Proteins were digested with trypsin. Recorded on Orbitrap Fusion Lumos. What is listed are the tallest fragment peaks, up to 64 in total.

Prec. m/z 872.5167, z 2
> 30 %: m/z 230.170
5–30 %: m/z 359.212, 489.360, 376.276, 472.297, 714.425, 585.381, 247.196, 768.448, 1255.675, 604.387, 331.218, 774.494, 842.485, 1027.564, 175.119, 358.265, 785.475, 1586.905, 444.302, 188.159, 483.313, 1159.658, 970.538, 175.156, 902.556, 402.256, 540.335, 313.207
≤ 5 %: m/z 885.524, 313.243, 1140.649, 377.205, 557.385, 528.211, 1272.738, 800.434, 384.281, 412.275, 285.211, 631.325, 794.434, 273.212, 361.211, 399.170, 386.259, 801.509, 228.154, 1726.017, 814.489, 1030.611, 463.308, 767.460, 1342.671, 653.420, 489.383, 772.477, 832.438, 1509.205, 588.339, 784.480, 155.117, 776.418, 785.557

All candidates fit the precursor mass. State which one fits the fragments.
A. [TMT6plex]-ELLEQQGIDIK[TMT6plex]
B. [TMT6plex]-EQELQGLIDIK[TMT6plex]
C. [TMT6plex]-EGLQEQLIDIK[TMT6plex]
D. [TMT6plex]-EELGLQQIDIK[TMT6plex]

Option: A; peptide: [TMT6plex]-ELLEQQGIDIK[TMT6plex]. A count of matched b and y ions gives 17 for A, 7 for B, 7 for C and 7 for D.

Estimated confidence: secure, 99%
Peak assignments:
m/z 230.17: cleaved tag
m/z 331.22: a1
m/z 358.27: y1-H2O
m/z 359.21: b1
m/z 376.28: y1
m/z 444.30: a2
m/z 472.30: b2
m/z 489.36: y2
m/z 557.39: a3
m/z 585.38: b3
m/z 604.39: y3
m/z 714.43: b4
m/z 774.49: y5
m/z 814.49: a5
m/z 842.49: b5
m/z 885.52: y6-NH3
m/z 902.56: y6
m/z 970.54: b6
m/z 1027.56: b7
m/z 1030.61: y7
m/z 1140.65: b8
m/z 1159.66: y8
m/z 1255.68: b9
m/z 1272.74: y9